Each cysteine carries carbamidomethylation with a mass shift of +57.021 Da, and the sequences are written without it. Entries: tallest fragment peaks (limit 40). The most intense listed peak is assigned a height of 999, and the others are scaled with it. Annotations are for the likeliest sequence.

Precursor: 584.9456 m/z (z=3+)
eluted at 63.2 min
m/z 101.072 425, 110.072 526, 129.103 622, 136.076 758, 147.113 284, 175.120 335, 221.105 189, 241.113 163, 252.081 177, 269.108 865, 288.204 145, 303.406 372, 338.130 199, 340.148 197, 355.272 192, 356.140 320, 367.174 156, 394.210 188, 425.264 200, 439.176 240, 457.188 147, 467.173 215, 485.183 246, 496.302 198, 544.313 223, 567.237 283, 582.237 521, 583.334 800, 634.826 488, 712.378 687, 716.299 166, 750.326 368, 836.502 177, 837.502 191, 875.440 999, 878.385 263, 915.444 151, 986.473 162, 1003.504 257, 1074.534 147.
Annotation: 175.120: y1 +R; 288.204: y2 +L; 425.264: y3 +H; 496.302: y4 +A; 583.334: y5 +S; 712.378: y6 +E; 875.440: y7 +Y; 1003.504: y8 +Q; 1074.534: y9 +A; 634.826: y11++ +PP; 269.108: b2 +MH; 356.140: b3 +S; 485.183: b4 +E; 582.237: b5 +P; 340.148: b6++ +P; 750.326: b7 +A; 878.385: b8 +Q; 986.473: y8-NH3; 338.130: b3-H2O; 467.173: b4-H2O; 241.113: a2; 457.188: a4; 394.210: internal-PPAQ; 101.072: imm(Q); 110.072: imm(H); 136.076: imm(Y)
Best candidate: MHSEPPAQYESAHLR
Est. probability: 99%
Formula: C75H113N23O24S | Calculated mass: 1751.8050 Da | Bond coverage: 13 of 14 | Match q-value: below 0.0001 | Measured neutral mass: 1751.815 Da

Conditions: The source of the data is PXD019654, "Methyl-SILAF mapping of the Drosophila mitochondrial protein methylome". This sample is of Drosophila melanogaster origin. The digest was prepared with trypsin. The peptide ions were fragmented by HCD.